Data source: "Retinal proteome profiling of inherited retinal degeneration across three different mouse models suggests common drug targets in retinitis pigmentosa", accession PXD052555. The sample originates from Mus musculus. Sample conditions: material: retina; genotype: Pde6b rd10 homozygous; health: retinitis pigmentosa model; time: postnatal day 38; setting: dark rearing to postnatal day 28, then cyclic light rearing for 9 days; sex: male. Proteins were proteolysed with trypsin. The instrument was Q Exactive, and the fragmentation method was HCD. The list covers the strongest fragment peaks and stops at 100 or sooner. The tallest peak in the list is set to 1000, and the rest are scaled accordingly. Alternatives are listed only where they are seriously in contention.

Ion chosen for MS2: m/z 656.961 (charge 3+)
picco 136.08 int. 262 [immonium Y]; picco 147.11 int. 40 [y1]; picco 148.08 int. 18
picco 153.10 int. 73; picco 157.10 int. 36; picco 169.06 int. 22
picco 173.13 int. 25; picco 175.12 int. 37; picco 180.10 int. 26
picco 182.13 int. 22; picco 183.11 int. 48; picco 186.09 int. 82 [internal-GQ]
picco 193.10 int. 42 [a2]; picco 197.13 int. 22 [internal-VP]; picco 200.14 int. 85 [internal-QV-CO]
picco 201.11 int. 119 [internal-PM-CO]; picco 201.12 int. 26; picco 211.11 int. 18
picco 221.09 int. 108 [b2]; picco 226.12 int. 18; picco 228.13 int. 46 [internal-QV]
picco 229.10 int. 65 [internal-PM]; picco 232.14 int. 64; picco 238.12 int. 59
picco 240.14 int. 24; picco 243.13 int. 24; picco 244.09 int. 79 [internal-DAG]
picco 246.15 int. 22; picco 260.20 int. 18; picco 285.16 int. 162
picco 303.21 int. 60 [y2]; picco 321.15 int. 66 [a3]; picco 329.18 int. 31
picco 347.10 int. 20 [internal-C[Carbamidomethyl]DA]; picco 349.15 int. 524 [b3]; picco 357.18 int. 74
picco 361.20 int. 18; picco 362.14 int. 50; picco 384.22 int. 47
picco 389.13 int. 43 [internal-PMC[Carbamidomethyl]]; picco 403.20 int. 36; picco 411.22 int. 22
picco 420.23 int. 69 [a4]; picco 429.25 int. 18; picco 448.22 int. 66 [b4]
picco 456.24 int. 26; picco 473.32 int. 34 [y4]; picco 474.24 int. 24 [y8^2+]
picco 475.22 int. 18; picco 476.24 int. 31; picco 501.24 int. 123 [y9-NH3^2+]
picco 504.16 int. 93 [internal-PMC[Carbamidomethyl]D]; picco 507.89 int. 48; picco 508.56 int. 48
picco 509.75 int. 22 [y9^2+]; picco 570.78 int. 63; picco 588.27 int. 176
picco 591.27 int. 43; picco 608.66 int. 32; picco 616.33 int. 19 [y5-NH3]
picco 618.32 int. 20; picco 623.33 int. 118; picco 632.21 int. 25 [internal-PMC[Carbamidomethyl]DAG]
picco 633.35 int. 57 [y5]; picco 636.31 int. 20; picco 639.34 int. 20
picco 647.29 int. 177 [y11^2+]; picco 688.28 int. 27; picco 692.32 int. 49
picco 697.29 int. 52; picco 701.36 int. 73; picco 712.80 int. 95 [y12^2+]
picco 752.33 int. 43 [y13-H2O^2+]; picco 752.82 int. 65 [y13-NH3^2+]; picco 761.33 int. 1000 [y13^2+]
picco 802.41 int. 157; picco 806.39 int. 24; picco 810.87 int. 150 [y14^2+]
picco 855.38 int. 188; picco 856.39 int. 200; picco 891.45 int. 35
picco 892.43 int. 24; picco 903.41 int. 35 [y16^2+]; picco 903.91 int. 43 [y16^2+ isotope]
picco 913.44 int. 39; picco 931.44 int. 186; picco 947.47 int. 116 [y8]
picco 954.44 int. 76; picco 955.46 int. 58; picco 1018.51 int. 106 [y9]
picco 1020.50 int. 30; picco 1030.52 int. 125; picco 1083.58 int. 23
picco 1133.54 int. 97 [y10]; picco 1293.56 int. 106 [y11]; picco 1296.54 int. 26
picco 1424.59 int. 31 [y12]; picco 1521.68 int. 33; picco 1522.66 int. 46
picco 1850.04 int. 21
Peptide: YGQVPMC[Carbamidomethyl]DAGEQC[Carbamidomethyl]AVRK
Assignment confidence: 99%
Competing matches: none in contention
Chemical formula: C80H129N25O27S3
Calculated mass: 1967.8652 Da
Share of listed intensity explained: 57%
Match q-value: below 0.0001
Neutral mass: 1967.861 Da
Residues whose order the peaks leave open: G10-Q12, A14-V15
Likely interfering peptide: GVQVETISPGDGR (2+), giving b2 157.10, y1 175.12, y2 232.14, b3 285.16, b4 384.22, y6 588.27, y7 701.36, y8 802.41, y9 931.44